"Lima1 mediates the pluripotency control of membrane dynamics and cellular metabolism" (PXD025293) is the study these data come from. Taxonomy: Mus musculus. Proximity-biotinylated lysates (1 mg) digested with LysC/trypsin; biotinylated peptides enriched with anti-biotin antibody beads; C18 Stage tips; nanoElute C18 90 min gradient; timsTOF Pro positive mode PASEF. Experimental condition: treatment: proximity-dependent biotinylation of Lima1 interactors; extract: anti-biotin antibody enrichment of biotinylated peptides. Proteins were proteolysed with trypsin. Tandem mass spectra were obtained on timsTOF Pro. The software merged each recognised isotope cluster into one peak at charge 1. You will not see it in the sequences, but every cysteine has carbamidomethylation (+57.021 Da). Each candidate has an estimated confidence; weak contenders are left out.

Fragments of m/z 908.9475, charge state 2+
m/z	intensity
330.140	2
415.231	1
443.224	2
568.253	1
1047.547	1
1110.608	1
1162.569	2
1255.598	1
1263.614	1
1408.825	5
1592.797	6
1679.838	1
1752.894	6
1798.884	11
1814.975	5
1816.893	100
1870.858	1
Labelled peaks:
b5 568.253
b12 1255.598
y15 1592.797
y16 1679.838
precursor 1816.893
Candidate: HSPM(ox)VASSTLDIVMANK - 0.90
Modified residues: oxidation on M4 | Molecular formula: C76H129N21O26S2 | Calculated mass: 1815.8859 Da | Precursor mass error: -3.0 ppm | Intensity explained: 73% | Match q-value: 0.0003 | Protein: Ribonucleoside-diphosphate reductase large subunit (Rrm1, P07742) | Location: 112-128 | Species: Mus musculus